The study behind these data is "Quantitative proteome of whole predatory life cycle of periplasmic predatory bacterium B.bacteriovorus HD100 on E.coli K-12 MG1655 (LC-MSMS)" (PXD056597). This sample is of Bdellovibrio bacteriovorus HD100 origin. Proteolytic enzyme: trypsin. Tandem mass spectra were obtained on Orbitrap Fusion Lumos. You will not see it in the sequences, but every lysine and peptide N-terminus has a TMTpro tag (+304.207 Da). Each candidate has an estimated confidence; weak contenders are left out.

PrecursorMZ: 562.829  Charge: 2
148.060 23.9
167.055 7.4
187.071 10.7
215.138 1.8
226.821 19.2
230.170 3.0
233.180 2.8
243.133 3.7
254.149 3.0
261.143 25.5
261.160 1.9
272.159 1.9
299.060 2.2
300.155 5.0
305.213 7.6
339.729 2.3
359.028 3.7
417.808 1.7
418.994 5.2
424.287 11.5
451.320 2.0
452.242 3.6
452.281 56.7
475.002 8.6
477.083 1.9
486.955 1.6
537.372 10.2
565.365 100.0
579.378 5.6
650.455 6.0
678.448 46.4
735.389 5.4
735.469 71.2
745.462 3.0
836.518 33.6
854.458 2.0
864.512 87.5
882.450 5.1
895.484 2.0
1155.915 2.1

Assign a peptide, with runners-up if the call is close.
* FLLGELE (very strong)

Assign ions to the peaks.
| m/z | ion |
|---|---|
| 148.060 | y1 |
| 187.071 | internal GE |
| 243.133 | y2-H2O |
| 261.143 | y2 |
| 300.155 | internal LGE |
| 305.213 | cleaved tag |
| 424.287 | a1 |
| 452.281 | b1 |
| 537.372 | a2 |
| 565.365 | b2 |
| 650.455 | a3 |
| 678.448 | b3 |
| 735.469 | b4 |
| 836.518 | a5 |
| 864.512 | b5 |

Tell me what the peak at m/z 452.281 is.
The annotation at m/z 452.281 is b1, which stands for the first residue (F), charge 1+.

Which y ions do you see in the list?
y1 and y2.

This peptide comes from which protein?
Uncharacterized protein (Bd2329, Q6MKQ6), residues 156 to 162.

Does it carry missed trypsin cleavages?
None present.